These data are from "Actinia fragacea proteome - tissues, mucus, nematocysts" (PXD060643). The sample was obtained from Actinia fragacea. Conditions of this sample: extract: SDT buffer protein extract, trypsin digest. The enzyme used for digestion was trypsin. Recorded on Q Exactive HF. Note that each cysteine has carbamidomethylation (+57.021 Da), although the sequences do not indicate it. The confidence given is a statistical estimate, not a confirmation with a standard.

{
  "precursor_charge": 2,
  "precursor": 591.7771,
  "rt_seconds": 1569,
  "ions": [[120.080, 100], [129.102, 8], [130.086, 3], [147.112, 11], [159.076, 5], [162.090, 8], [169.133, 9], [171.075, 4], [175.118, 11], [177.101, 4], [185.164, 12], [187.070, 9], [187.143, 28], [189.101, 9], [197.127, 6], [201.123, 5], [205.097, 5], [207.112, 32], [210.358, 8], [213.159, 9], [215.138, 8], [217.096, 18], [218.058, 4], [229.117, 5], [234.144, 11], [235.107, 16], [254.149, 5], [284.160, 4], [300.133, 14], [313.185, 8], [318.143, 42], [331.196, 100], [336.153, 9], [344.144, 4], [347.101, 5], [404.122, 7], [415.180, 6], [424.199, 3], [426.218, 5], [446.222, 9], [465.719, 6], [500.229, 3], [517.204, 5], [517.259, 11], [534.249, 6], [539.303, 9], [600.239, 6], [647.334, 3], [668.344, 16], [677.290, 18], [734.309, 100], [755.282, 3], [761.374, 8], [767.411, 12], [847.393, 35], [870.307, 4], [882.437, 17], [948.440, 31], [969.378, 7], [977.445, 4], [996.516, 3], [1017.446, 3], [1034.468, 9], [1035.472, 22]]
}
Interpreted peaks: [(120.080, "imm(F)"), (129.102, "y1-H2O"), (130.086, "y1-NH3"), (147.112, "y1"), (159.076, "internal AD-CO"), (187.070, "internal AD"), (187.143, "internal TL-CO"), (197.127, "internal TL-H2O"), (207.112, "a2"), (215.138, "internal TL"), (217.096, "b2-H2O"), (218.058, "internal GC"), (234.144, "y2"), (235.107, "b2"), (313.185, "y3-H2O"), (318.143, "b3-H2O"), (331.196, "y3"), (336.153, "b3"), (347.101, "internal CAD"), (404.122, "internal GCAD"), (424.199, "y8(2+)"), (446.222, "y4"), (465.719, "y9-H2O(2+)"), (500.229, "y5-NH3"), (517.259, "y5"), (677.290, "y6"), (734.309, "y7"), (847.393, "y8"), (948.440, "y9"), (1035.472, "y10")]
Putative peptide: FSTLGCADPSK (confidence 0.99)
Modified residues: only the fixed ones | Chemical formula: C50H79N13O18S | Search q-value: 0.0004 | Neutral mass: 1181.540 Da | Cleavage: one end was not made by the enzyme | Stretches of unproven order: none